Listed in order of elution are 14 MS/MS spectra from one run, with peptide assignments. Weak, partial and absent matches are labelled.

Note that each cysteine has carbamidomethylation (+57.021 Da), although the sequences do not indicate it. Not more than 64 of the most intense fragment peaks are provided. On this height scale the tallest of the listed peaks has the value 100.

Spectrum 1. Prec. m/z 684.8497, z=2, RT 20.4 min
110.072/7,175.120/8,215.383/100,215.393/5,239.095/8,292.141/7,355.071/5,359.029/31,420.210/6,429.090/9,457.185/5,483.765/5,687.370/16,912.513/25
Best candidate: AM(ox)HTPKPAVSGEK - 0.90
Organism: Homo sapiens | Observed mass: 1367.685 Da | Order taken from the database: A1-T4, P5-K6, P7-V9, S10-K13
Identified fragments: 110.072 is imm H, 292.141 is b3-CH4SO, 420.210 is y4, 457.185 is b4, 687.370 is y7, 912.513 is y9

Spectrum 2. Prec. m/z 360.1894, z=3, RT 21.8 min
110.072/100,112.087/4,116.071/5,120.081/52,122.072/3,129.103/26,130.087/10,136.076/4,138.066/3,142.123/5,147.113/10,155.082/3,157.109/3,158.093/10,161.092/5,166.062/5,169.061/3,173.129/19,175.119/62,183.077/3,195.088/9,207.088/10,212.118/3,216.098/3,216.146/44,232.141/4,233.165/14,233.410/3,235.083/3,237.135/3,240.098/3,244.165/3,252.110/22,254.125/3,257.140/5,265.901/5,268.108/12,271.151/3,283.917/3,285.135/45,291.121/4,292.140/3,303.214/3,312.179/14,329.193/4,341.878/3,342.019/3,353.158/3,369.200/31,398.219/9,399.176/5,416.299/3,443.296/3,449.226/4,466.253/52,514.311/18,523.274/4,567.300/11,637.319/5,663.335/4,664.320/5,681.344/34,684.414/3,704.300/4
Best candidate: LFHNTPGHR - 0.99
Organism: Homo sapiens | Observed mass: 1077.546 Da | Order taken from the database: L1-H3
Identified fragments: 110.072 is imm H, 112.087 is imm R-NH3, 120.081 is imm F, 155.082 is int(PG), 157.109 is y1-H2O, 158.093 is y1-NH3, 175.119 is y1, 195.088 is int(GH), 216.098 is int(NT), 233.165 is a2, 252.110 is int(HN), 257.140 is int(FH-CO), 285.135 is int(FH), 292.140 is int(PGH), 312.179 is y2, 353.158 is int(HNT), 369.200 is y3, 398.219 is b3, 399.176 is int(FHN), 449.226 is y4-NH3, 466.253 is y4, 567.300 is y5, 663.335 is y6-H2O, 664.320 is y6-NH3, 681.344 is y6

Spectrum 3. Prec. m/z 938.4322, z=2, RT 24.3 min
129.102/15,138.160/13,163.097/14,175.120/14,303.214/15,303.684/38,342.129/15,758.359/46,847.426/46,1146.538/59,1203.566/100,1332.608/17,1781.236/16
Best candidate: LAEETEGPSDGESAAEKR - 0.90
Organism: Homo sapiens | Observed mass: 1874.850 Da | Order taken from the database: L1-T5, P8-D10, G11-E16
Identified fragments: 175.120 is y1, 303.214 is y2, 847.426 is y8, 1146.538 is y11, 1203.566 is y12, 1332.608 is y13

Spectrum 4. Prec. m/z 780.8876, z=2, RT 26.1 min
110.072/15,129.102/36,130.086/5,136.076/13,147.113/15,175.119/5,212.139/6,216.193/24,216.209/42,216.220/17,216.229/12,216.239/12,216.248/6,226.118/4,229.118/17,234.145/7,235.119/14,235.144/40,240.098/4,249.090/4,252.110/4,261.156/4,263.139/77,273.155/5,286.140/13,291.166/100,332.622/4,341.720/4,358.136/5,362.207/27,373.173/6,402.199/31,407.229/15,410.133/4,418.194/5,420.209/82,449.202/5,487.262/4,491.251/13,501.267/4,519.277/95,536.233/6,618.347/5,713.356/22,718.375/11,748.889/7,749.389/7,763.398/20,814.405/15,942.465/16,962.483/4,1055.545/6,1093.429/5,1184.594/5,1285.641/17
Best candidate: KM(ox)TEIQTPENTPR - 0.99
Organism: Homo sapiens | Observed mass: 1559.761 Da | Order taken from the database: K1-M2, P8-E9, N10-P12
Identified fragments: 175.119 is y1, 212.139 is b2-CH4SO, 487.262 is y4, 519.277 is y9-H2O(2+), 713.356 is y6, 748.889 is prec-CH4SO(2+), 749.389 is prec-CH4SO(2+)+i, 814.405 is y7, 942.465 is y8, 1055.545 is y9, 1184.594 is y10, 1285.641 is y11

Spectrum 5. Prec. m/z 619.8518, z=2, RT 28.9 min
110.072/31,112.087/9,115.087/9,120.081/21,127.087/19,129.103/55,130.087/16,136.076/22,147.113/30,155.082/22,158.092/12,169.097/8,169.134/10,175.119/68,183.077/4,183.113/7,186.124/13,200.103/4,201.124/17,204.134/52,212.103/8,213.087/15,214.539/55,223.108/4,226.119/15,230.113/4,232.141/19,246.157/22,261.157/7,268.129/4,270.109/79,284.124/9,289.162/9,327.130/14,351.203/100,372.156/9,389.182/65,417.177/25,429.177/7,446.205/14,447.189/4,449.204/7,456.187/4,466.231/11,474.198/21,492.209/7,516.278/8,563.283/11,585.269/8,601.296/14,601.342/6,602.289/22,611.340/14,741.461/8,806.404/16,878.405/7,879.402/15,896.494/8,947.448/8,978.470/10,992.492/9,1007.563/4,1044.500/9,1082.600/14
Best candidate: RSVLALTHEGR - 0.99
Organism: Homo sapiens | Observed mass: 1237.689 Da | Order taken from the database: S2-V3, L4-T7, H8-E9
Identified fragments: 110.072 is imm H, 112.087 is imm R-NH3, 158.092 is y1-NH3, 175.119 is y1, 232.141 is y2, 611.340 is prec-NH3(2+), 741.461 is b7, 896.494 is y8, 1007.563 is b9, 1082.600 is y10

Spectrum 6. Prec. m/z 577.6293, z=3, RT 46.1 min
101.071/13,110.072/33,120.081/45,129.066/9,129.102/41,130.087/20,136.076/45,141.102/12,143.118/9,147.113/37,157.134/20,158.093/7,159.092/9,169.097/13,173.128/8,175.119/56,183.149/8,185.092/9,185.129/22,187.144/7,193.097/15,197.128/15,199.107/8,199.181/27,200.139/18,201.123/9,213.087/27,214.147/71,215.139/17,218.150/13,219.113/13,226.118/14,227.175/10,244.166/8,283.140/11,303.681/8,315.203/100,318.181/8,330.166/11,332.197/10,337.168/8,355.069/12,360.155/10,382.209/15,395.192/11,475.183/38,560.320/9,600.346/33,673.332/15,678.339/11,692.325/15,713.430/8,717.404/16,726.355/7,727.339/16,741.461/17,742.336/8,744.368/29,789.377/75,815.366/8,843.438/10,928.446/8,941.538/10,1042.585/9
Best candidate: VGPQYQAVVPDFDPAK - 0.99
Organism: Homo sapiens | Observed mass: 1729.866 Da | Order taken from the database: V1-Q4, Y5-Q6, D11-D13
Identified fragments: 101.071 is imm Q, 120.081 is imm F, 129.102 is a2, 130.087 is y1-NH3, 136.076 is imm Y, 141.102 is int(PA-CO), 147.113 is y1, 169.097 is int(PA), 185.092 is int(PD-CO), 197.128 is int(VP), 200.139 is y2-H2O, 201.123 is y2-NH3, 213.087 is int(PD), 218.150 is y2, 226.118 is int(PQ), 283.140 is int(GPQ), 315.203 is y3, 360.155 is int(PDF), 382.209 is b4, 395.192 is y7(2+), 475.183 is int(PDFD), 673.332 is b6, 692.325 is y6, 726.355 is b7-H2O, 727.339 is b7-NH3, 744.368 is b7, 789.377 is y7, 843.438 is b8

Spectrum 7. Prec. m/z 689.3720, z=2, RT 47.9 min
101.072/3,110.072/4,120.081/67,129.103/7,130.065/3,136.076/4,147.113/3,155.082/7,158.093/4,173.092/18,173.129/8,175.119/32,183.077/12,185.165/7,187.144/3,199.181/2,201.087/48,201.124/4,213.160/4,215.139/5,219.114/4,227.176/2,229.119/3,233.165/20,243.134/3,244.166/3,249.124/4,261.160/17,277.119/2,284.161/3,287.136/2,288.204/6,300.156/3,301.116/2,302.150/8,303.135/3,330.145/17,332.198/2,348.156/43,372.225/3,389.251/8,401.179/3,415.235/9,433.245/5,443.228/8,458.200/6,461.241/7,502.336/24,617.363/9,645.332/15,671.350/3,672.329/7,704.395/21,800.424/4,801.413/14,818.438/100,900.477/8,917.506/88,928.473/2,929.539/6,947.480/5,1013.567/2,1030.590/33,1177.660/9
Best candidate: EAFLVNSDLTLR - 0.99
Organism: Homo sapiens | Observed mass: 1376.729 Da | Order taken from the database: E1-A2
Identified fragments: 120.081 is imm F, 158.093 is y1-NH3, 173.092 is a2, 175.119 is y1, 183.077 is b2-H2O, 185.165 is int(LV-CO), 187.144 is int(LT-CO), 201.087 is b2, 201.124 is int(DL-CO), 213.160 is int(LV), 215.139 is int(LT), 219.114 is int(AF), 229.119 is int(DL), 233.165 is int(FL-CO), 261.160 is int(FL), 288.204 is y2, 330.145 is b3-H2O, 332.198 is int(AFL), 348.156 is b3, 372.225 is y3-NH3, 389.251 is y3, 433.245 is a4, 443.228 is b4-H2O, 461.241 is b4, 502.336 is y4, 617.363 is y5, 704.395 is y6, 800.424 is y7-H2O, 801.413 is y7-NH3, 818.438 is y7, 900.477 is y8-NH3, 917.506 is y8, 1013.567 is y9-NH3, 1030.590 is y9, 1177.660 is y10

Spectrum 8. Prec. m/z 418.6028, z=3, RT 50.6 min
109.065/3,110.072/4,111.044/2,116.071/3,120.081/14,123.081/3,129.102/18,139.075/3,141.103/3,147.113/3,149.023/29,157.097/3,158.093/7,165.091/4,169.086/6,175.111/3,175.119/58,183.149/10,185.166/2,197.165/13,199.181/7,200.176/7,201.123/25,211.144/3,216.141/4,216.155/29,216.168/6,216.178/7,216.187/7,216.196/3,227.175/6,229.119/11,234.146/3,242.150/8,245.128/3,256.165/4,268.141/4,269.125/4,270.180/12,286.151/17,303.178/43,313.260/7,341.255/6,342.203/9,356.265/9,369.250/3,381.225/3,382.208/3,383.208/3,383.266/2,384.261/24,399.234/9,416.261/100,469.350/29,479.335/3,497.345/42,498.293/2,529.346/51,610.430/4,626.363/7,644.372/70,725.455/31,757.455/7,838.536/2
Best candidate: KVGVLLDILQR - 0.99
Observed mass: 1252.787 Da | Order taken from the database: K1-V4
Identified fragments: 129.102 is int(VG-CO), 157.097 is int(VG), 158.093 is y1-NH3, 175.119 is y1, 199.181 is int(LL-CO), 200.176 is a2, 201.123 is int(LD-CO), 211.144 is b2-NH3, 227.175 is int(LL), 229.119 is int(LD), 242.150 is int(LQ), 256.165 is int(VGV), 270.180 is int(GVL), 286.151 is y2-NH3, 303.178 is y2, 342.203 is int(LLD), 356.265 is a4, 369.250 is int(VGVL), 383.266 is int(GVLL), 384.261 is b4, 399.234 is y3-NH3, 416.261 is y3, 469.350 is a5, 479.335 is b5-H2O, 497.345 is b5, 529.346 is y4, 610.430 is b6, 626.363 is y5-H2O, 644.372 is y5, 725.455 is b7, 757.455 is y6, 838.536 is b8

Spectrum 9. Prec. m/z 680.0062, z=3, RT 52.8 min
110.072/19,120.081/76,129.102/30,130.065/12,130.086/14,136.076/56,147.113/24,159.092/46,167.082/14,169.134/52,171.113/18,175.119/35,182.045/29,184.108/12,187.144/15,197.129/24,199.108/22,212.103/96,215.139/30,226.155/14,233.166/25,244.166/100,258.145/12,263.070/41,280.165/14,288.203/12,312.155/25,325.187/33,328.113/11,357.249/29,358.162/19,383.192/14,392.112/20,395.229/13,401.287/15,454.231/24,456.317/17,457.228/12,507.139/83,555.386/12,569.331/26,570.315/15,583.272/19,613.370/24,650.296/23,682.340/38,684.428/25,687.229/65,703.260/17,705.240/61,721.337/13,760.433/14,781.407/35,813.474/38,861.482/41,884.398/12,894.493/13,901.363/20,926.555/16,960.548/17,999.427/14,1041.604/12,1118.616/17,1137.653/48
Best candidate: DM(ox)EDPTPVPNIEEVVLPK - 0.99
Organism: Homo sapiens | Observed mass: 2036.997 Da | Order taken from the database: D1-M2, P5-T6, P7-V8, P9-N10
Identified fragments: 129.102 is y1-H2O, 130.086 is y1-NH3, 147.113 is y1, 226.155 is y2-H2O, 244.166 is y2, 263.070 is b2, 325.187 is int(PNI), 328.113 is b3-CH4SO, 357.249 is y3, 358.162 is int(EEV), 392.112 is b3, 395.229 is int(PTPV), 454.231 is int(PNIE), 456.317 is y4, 457.228 is int(EEVV), 507.139 is b4, 555.386 is y5, 569.331 is y10(2+), 583.272 is int(PNIEE), 682.340 is int(PNIEEV), 684.428 is y6, 687.229 is b6-H2O, 705.240 is b6, 813.474 is y7, 901.363 is b8, 926.555 is y8, 1137.653 is y10

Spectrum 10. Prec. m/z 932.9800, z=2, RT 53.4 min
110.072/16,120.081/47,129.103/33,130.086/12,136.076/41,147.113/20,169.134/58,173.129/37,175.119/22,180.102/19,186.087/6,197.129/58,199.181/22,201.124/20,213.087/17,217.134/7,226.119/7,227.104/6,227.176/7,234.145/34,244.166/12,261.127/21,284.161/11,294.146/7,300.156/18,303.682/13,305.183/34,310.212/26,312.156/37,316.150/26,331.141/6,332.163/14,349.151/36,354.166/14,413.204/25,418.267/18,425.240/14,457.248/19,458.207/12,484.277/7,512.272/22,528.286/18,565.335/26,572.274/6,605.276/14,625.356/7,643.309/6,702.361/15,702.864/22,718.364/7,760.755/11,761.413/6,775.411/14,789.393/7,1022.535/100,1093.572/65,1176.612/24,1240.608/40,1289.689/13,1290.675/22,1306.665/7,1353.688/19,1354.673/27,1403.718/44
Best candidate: SIDPVLM(ox)APTCVFLASK - 0.99
Observed mass: 1863.945 Da | Order taken from the database: S1-I2, P9-V12
Identified fragments: 120.081 is imm F, 129.103 is y1-H2O, 130.086 is y1-NH3, 147.113 is y1, 169.134 is int(PV-CO), 173.129 is a2, 197.129 is int(PV), 201.124 is b2, 213.087 is int(DP), 234.145 is y2, 261.127 is int(LM(ox)), 305.183 is y3, 310.212 is int(PVL), 312.156 is int(DPV), 316.150 is b3, 332.163 is int(LM(ox)A), 413.204 is b4, 418.267 is y4, 425.240 is int(IDPV), 457.248 is int(PVLM(ox)), 458.207 is int(PTCV), 484.277 is a5, 512.272 is b5, 528.286 is int(PVLM(ox)A), 565.335 is y5, 605.276 is int(PTCVF), 625.356 is b6, 718.364 is y13-NH3(2+), 775.411 is y14(2+), 1022.535 is y9, 1093.572 is y10, 1176.612 is y11-CH4SO, 1240.608 is y11, 1289.689 is y12-CH4SO, 1353.688 is y12

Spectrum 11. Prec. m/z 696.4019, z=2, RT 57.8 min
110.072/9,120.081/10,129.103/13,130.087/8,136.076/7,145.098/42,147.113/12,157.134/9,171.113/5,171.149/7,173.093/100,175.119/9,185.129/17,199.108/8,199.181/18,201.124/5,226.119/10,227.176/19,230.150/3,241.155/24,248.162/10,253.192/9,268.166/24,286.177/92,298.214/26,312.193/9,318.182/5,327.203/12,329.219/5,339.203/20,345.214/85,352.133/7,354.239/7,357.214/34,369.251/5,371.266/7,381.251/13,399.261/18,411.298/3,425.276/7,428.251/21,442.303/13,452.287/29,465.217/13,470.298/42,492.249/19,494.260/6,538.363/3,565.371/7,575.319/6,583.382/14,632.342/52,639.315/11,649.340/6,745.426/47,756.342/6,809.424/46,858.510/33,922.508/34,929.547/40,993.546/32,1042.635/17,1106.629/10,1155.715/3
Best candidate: TALLAIIGFM(ox)PTK - 0.75 or TALIAIIGFM(ox)PTK - 0.25
These differ only by I and L, which have the same mass.
Observed mass: 1390.789 Da
Identified fragments for the leading candidate: 120.081 is imm F, 129.103 is y1-H2O, 130.087 is y1-NH3, 145.098 is a2, 147.113 is y1, 157.134 is int(AL-CO), 171.113 is int(IG), 173.093 is b2, 185.129 is int(AL), 199.108 is int(PT), 199.181 is int(LL-CO), 227.176 is int(LL), 230.150 is y2-H2O, 248.162 is y2, 268.166 is b3-H2O, 286.177 is b3, 298.214 is int(ALL), 318.182 is int(IGF), 327.203 is y3-H2O, 345.214 is y3, 352.133 is int(GFM(ox)), 369.251 is int(ALLA), 371.266 is a4, 381.251 is b4-H2O, 399.261 is b4, 411.298 is int(LLAI), 428.251 is y4-CH4SO, 442.303 is a5, 452.287 is b5-H2O, 465.217 is int(IGFM(ox)), 470.298 is b5, 492.249 is y4, 565.371 is b6-H2O, 575.319 is y5-CH4SO, 583.382 is b6, 632.342 is y6-CH4SO, 639.315 is y5, 745.426 is y7-CH4SO, 809.424 is y7, 858.510 is y8-CH4SO, 922.508 is y8, 929.547 is y9-CH4SO, 993.546 is y9, 1042.635 is y10-CH4SO, 1106.629 is y10, 1155.715 is y11-CH4SO

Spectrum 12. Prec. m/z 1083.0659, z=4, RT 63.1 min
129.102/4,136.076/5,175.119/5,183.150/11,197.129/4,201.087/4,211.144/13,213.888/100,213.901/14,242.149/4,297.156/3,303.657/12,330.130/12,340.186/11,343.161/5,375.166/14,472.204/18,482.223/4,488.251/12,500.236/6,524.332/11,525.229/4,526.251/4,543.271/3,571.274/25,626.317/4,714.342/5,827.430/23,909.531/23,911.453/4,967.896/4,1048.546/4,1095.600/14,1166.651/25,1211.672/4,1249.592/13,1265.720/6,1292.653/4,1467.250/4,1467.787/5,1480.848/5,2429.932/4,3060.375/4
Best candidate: AAAEEVPIEPYNIPLSQAEVIQEGSDVTLVAWGTQVHVIR - 0.60
Observed mass: 4328.234 Da
Identified fragments: 136.076 is imm Y, 175.119 is y1, 330.130 is int(AEE), 340.186 is int(PIE), 343.161 is b4, 375.166 is int(PYN), 472.204 is b5, 488.251 is int(PYNI), 524.332 is y4, 571.274 is b6, 626.317 is int(PLSQAE), 909.531 is y8, 1095.600 is y9, 1166.651 is y10, 1265.720 is y11

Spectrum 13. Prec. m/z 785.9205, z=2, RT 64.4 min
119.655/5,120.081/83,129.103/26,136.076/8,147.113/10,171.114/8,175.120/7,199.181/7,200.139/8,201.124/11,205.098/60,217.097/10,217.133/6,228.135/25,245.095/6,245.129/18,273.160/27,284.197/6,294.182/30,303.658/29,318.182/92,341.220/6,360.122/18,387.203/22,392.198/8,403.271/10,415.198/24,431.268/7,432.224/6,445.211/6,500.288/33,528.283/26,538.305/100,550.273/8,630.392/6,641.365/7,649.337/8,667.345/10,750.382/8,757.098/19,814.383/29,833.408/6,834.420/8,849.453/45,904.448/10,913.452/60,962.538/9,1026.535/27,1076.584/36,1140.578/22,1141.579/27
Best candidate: FGLLNIVM(ox)EPFFK - 0.99
Organism: Homo sapiens | Observed mass: 1569.826 Da | Order taken from the database: F1-G2, P10-F11
Identified fragments: 120.081 is imm F, 129.103 is y1-H2O, 147.113 is y1, 171.114 is int(GL), 200.139 is int(LN-CO), 205.098 is b2, 217.133 is int(PF-CO), 228.135 is int(LN), 245.129 is int(PF), 284.197 is int(GLL), 294.182 is y2, 318.182 is b3, 341.220 is int(LLN), 392.198 is int(PFF), 403.271 is a4, 431.268 is b4, 528.283 is b5-NH3, 538.305 is y4, 641.365 is b6-NH3, 649.337 is y5-H2O, 667.345 is y5, 750.382 is y6-CH4SO, 814.383 is y6, 849.453 is y7-CH4SO, 913.452 is y7, 962.538 is y8-CH4SO, 1026.535 is y8, 1076.584 is y9-CH4SO, 1140.578 is y9, 1141.579 is y9+i

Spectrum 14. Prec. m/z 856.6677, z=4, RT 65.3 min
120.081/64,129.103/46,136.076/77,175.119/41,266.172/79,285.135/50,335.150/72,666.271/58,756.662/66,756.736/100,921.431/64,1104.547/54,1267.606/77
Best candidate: FHFM(ox)SPPPAQSM(ox)VQALELLYALGGLDKDCR - 0.60
Observed mass: 3422.642 Da
Identified fragments: 120.081 is imm F, 136.076 is imm Y, 175.119 is y1, 285.135 is b2, 335.150 is y2, 666.271 is b5, 1104.547 is y10, 1267.606 is y11

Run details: The sample: material: SDS-PAGE gel band of immunoprecipitate; treatment: immunoprecipitation with monoclonal antibody; extract: antibody pull-down, in-gel digest. Protease: trypsin. Fragmented by HCD.